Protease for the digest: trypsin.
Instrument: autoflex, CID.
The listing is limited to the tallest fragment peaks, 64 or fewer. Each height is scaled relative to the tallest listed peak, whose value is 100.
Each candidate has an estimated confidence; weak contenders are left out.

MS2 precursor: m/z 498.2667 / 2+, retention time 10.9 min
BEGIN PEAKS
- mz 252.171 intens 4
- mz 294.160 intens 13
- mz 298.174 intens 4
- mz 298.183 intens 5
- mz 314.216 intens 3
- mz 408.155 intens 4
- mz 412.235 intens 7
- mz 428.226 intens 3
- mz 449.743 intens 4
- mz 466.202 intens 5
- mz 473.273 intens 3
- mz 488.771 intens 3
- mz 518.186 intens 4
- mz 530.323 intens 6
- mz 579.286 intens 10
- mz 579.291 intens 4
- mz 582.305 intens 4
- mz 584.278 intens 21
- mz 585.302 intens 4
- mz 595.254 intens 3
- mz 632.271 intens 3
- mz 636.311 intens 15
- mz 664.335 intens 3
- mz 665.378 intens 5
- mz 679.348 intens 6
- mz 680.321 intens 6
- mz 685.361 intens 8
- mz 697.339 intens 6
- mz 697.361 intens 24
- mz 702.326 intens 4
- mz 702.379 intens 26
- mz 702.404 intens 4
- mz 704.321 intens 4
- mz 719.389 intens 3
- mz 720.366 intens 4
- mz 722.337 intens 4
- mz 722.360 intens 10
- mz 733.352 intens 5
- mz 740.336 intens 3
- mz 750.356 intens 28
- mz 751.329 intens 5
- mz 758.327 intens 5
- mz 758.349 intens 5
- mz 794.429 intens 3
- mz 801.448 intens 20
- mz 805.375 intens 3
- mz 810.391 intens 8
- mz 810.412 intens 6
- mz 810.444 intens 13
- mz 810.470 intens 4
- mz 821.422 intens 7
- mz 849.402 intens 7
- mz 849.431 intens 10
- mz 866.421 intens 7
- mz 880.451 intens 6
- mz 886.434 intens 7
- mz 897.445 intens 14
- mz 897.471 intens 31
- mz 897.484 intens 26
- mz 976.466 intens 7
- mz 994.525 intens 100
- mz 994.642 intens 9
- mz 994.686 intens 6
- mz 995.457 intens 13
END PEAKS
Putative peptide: H[+57.0215]VGDLGNVK
Match probability: 0.75
Runners-up: [+57.0215]-HVGDLGNVK, probability 0.15
Assignments (best match):
294.16,b_2
466.20,b_4
530.32,y_5
579.29,b_5
636.31,b_6
685.36,y_7-NH3
702.38,y_7
722.36,a_7
750.36,b_7
801.45,y_8
821.42,a_8
849.43,b_8